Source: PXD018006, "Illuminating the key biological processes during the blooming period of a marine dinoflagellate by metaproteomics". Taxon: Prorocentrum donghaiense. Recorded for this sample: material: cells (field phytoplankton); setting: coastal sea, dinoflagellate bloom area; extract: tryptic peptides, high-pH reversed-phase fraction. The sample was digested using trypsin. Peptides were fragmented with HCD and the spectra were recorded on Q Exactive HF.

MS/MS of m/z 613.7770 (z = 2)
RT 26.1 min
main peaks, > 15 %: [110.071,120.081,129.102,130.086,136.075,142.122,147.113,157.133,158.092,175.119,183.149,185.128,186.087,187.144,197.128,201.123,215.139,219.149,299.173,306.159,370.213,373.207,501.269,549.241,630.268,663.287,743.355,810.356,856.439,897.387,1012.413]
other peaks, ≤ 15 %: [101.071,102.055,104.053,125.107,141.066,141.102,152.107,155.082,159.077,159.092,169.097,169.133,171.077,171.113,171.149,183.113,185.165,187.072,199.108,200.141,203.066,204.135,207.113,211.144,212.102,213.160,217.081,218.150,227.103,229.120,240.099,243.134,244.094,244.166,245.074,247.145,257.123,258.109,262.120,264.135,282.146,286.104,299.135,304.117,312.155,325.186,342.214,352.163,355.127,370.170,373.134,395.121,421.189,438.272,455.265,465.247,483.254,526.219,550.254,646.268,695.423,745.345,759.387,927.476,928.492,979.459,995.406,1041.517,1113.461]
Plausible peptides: {"LTDSFNGADMR": 0.99}
Modifications: none
Elemental formula: C50H79N15O19S
Precursor mass error: -0.2 ppm
Explained intensity: 35%
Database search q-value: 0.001
Observed mass: 1225.539 Da
Marked peaks: 104.05 imm(M), 120.08 imm(F), 158.09 y1-NH3, 175.12 y1, 187.14 a2, 197.13 b2-H2O, 215.14 b2, 244.09 internal GAD, 306.16 y2, 312.16 b3-H2O, 421.19 y3, 549.24 y5, 663.29 y6, 810.36 y7, 897.39 y8, 1012.41 y9, 1113.46 y10